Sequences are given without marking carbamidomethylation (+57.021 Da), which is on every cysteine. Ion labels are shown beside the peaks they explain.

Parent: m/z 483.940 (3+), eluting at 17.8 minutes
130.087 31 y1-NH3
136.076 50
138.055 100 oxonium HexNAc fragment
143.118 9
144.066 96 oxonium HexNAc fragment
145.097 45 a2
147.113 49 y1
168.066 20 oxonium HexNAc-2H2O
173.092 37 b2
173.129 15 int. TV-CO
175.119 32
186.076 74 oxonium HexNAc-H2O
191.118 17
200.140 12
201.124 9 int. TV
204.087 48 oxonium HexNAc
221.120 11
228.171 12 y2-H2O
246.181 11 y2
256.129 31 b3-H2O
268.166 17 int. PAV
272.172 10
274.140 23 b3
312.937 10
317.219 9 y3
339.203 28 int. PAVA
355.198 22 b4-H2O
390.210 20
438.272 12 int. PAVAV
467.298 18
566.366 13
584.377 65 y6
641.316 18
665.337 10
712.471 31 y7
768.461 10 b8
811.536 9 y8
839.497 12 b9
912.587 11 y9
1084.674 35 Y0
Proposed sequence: TATVKPAVAVK plus O-linked sugar of composition HexNAc1Hex1 (+365.132 Da), site not determined
Confidence in the match: 0.90
Next best: none found
Observed mass: 1448.798 Da

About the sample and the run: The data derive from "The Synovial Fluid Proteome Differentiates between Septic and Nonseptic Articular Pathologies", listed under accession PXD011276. Taxonomy: Equus caballus. Sample conditions: material: synovial fluid; health: osteochondrosis; extract: ProteoMiner low-abundance protein enrichment, on-bead tryptic digest. The digesting enzyme was trypsin. Which instrument? Q Exactive.